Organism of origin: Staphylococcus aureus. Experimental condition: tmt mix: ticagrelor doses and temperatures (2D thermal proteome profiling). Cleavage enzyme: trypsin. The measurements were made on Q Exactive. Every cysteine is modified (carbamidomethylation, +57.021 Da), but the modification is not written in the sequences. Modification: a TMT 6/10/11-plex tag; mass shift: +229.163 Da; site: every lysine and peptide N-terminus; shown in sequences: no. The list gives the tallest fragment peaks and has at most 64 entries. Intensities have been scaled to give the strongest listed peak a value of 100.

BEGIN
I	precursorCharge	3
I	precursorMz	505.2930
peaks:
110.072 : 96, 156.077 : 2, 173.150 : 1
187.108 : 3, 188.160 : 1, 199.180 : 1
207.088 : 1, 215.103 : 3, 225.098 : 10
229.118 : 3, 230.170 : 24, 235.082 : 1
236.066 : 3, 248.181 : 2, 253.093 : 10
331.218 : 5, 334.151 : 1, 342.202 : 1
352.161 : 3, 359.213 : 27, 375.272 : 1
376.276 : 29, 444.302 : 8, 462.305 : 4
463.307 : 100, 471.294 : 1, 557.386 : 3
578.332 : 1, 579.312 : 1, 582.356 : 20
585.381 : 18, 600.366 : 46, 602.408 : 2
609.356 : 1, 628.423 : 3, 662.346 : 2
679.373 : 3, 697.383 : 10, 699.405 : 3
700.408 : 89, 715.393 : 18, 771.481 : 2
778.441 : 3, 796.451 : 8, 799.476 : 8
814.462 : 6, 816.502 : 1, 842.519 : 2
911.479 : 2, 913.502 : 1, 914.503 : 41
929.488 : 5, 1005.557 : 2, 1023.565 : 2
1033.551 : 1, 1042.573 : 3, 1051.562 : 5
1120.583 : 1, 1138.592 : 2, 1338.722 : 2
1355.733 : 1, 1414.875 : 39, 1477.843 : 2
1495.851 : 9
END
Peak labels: y1 (376.276); y2 (463.307); y3 (600.366); y4 (715.393); y5 (814.462); y6 (929.488); y7 (1042.573); y8(2+) (578.332); b1 (359.213); b3 (585.381); b4 (700.408); b5 (799.476); b6 (914.503); b7 (1051.562); b8 (1138.592); y3-H2O (582.356); y4-H2O (697.383); y5-H2O (796.451); y6-H2O (911.479); b7-H2O (1033.551); b8-H2O (1120.583); a1 (331.218); a2 (444.302); a3 (557.386); a5 (771.481); a7 (1023.565); DV-CO internal (187.108); HS-H2O internal (207.088); DV internal (215.103); HS internal (225.098); ID internal (229.118); DH internal (253.093); IID internal (342.202); VDH internal (352.161); imm H (110.072); tag ion (230.170)
Potential peptides:
1. EIIDVDHSK	99%
Theoretical neutral mass: 1512.8554 Da | Explained intensity: 86% | Bonds covered: 8 of 8 | Neutral mass: 1512.857 Da | Order not fixed by the main ion series: none